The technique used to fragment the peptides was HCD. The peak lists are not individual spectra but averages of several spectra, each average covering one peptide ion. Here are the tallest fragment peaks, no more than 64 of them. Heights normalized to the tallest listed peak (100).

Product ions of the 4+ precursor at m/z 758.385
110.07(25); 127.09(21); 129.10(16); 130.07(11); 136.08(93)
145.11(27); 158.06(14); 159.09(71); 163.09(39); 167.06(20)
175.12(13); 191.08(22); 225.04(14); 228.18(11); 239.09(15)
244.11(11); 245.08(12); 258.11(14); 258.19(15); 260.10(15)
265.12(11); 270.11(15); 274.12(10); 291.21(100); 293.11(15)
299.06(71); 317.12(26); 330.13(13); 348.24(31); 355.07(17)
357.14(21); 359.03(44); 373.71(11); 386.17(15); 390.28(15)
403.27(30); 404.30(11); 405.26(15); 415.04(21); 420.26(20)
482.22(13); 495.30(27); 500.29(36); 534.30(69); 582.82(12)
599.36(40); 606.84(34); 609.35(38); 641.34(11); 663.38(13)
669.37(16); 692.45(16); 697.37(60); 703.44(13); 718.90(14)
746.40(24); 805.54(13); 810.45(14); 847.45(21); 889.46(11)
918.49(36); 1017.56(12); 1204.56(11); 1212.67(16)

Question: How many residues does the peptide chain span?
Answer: 21 residues long.

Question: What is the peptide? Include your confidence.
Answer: [iTRAQ4plex]-LFEYISGSDEYEQIYEDIK[iTRAQ4plex]EK[iTRAQ4plex]
Confidence: confident
Other candidates: -

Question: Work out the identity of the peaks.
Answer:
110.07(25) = unassigned; 127.09(21) = unassigned; 129.10(16) = unassigned; 130.07(11) = unassigned; 136.08(93) = imm(Y)
145.11(27) = cleaved tag; 158.06(14) = unassigned; 159.09(71) = unassigned; 163.09(39) = unassigned; 167.06(20) = unassigned
175.12(13) = unassigned; 191.08(22) = unassigned; 225.04(14) = unassigned; 228.18(11) = unassigned; 239.09(15) = unassigned
244.11(11) = unassigned; 245.08(12) = unassigned; 258.11(14) = unassigned; 258.19(15) = b1; 260.10(15) = unassigned
265.12(11) = unassigned; 270.11(15) = unassigned; 274.12(10) = unassigned; 291.21(100) = y1; 293.11(15) = unassigned
299.06(71) = unassigned; 317.12(26) = unassigned; 330.13(13) = unassigned; 348.24(31) = unassigned; 355.07(17) = unassigned
357.14(21) = unassigned; 359.03(44) = unassigned; 373.71(11) = unassigned; 386.17(15) = unassigned; 390.28(15) = unassigned
403.27(30) = y4++; 404.30(11) = unassigned; 405.26(15) = b2; 415.04(21) = unassigned; 420.26(20) = y2
482.22(13) = unassigned; 495.30(27) = unassigned; 500.29(36) = unassigned; 534.30(69) = b3; 582.82(12) = unassigned
599.36(40) = unassigned; 606.84(34) = y7++; 609.35(38) = unassigned; 641.34(11) = unassigned; 663.38(13) = y8++
669.37(16) = a4; 692.45(16) = y3; 697.37(60) = b4; 703.44(13) = unassigned; 718.90(14) = y9-NH3++
746.40(24) = unassigned; 805.54(13) = y4; 810.45(14) = b5; 847.45(21) = unassigned; 889.46(11) = unassigned
918.49(36) = unassigned; 1017.56(12) = unassigned; 1204.56(11) = unassigned; 1212.67(16) = y7

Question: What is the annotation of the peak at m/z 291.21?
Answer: m/z 291.21 = y1; the last residue (K), charge 1+.